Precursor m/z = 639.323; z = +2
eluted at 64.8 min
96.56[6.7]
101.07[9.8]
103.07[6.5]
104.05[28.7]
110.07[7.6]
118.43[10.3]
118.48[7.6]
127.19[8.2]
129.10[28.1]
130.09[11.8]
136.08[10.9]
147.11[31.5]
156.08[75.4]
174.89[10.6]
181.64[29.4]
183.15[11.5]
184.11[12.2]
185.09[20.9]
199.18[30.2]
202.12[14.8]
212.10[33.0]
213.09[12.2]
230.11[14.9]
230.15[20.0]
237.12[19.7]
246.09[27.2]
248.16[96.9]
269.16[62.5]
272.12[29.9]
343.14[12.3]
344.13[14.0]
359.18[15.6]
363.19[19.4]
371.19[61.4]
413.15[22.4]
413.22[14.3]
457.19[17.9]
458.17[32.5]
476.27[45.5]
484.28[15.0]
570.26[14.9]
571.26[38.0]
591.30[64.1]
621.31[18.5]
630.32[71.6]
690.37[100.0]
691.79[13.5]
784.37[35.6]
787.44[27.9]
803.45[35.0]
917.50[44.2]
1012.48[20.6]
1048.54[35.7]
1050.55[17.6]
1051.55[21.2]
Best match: QTMNIVDLDTK [very high, 99%]
Modifications: none
Elemental formula: C53H92N14O20S
Calculated mass: 1276.6333 Da
Share of listed intensity explained: 61%
Bond coverage: 9 of 10
Protein: Small ribosomal subunit protein eS19x (RPS19C, Q9FNP8)
Position in protein: 109-119
Protein's organism: Arabidopsis thaliana
Peptide ends: one end was not made by the enzyme
Fragment matches: y1 at 147.11 | y2 at 248.16 | y3 at 363.19 | y4 at 476.27 | y5 at 591.30 | y6 at 690.37 | y7 at 803.45 | y8 at 917.50 | y9 at 1048.54 | b2 at 230.11 | y1-H2O at 129.10 | y1-NH3 at 130.09 | y2-H2O at 230.15 | b2-H2O at 212.10 | b2-NH3 at 213.09 | b3-H2O at 343.14 | b4-H2O at 457.19 | b4-NH3 at 458.17 | b5-H2O at 570.26 | b5-NH3 at 571.26 | b7-H2O at 784.37 | b9-H2O at 1012.48 | a1 at 101.07 | a2 at 202.12 | parent-H2O++ at 630.32 | MN internal at 246.09 | MNI internal at 359.18 | imm. M at 104.05

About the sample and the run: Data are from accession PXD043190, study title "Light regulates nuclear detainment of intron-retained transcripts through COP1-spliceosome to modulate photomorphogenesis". Origin (species): Arabidopsis thaliana. Sample details: genotype: DCS2 overexpression (YFP tag); treatment: immunoprecipitation bait DCS2 (YFP tag). Proteins were cut into peptides with trypsin. Acquisition details: instrument Orbitrap Fusion, fragmentation HCD.